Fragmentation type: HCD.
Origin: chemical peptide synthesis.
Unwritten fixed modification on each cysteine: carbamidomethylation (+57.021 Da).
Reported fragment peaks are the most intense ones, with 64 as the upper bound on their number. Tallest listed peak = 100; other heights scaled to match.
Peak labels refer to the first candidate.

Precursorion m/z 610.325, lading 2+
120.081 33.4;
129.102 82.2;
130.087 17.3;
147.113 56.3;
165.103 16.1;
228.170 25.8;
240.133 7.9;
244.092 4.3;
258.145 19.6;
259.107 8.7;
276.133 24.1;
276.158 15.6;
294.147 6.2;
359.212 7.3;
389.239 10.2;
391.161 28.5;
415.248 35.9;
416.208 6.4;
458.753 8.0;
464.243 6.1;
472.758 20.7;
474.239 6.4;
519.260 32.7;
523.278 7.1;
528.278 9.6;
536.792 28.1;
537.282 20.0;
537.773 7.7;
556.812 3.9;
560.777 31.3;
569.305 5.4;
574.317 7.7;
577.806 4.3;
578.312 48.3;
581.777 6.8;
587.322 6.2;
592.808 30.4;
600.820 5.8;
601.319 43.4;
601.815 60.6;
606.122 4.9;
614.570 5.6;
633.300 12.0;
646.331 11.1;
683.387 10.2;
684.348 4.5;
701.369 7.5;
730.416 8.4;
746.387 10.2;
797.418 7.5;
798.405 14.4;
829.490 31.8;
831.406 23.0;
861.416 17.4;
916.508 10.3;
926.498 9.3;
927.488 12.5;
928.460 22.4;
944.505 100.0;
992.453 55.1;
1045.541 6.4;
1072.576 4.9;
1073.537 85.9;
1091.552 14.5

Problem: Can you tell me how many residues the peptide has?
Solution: 10 residues.

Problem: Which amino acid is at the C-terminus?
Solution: Lysine, K.

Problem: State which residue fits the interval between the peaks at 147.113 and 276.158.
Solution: Difference 129.045, in line with glutamate (E) (residue mass 129.043).

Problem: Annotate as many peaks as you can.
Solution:
- imm F, 120.081
- y1-H2O, 129.102
- y1-NH3, 130.087
- y1, 147.113
- int QD, 244.092
- y2-H2O, 258.145
- b2-NH3, 259.107
- b2, 276.133
- y2, 276.158
- y3, 389.239
- b3, 391.161
- y7++, 415.248
- b7++, 416.208
- b8-NH3++, 464.243
- b8++, 472.758
- y9-NH3++, 528.278
- y9++, 536.792
- y5, 574.317
- precursor-H2O++, 601.319
- precursor-NH3++, 601.815
- b5, 646.331
- y6, 730.416
- y7, 829.490
- b7, 831.406
- y8-NH3, 927.488
- b8, 944.505
- a9, 1045.541
- y9, 1072.576
- b9, 1073.537

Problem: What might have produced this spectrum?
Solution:
1. FQDVRGQLEK, probability 0.99

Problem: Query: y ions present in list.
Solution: y1, y2, y3, y5, y6, y7 and y9.